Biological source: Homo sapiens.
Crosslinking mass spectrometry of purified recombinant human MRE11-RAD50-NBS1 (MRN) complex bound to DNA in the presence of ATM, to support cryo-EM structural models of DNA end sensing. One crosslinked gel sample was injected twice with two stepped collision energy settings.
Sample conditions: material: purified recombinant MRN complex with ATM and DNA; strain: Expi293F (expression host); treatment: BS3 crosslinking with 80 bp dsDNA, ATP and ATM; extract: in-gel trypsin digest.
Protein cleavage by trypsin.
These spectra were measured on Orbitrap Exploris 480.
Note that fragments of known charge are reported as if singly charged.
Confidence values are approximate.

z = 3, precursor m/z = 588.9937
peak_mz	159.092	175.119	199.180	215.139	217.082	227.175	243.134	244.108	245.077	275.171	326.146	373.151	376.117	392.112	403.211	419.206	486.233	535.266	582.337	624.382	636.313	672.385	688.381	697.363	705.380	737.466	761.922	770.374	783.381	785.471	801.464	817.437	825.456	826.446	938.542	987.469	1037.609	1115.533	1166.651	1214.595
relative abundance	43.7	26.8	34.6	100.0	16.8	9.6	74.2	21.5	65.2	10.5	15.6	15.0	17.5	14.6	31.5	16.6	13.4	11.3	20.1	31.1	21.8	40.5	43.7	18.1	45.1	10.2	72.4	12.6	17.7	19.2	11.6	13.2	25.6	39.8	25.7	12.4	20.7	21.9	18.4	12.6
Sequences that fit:
  IELGWEVIKDH(+57.02)LQK (70%)
Measured neutral mass: 1763.959 Da
Ion assignments:
| m/z | ion |
|---|---|
| 275.171 | y2 |
| 582.337 | y4 |
| 697.363 | y5 |
| 825.456 | y6 |
| 938.542 | y7 |
| 1037.609 | y8 |
| 1166.651 | y9 |
| 705.380 | y11++ |
| 761.922 | y12++ |
| 826.446 | y13++ |
| 243.134 | b2 |
| 817.437 | y13-H2O++ |
| 215.139 | a2 |
| 244.108 | int(GW) |
| 373.151 | int(GWE) |
| 486.233 | int(ELGW) |
| 159.092 | imm W |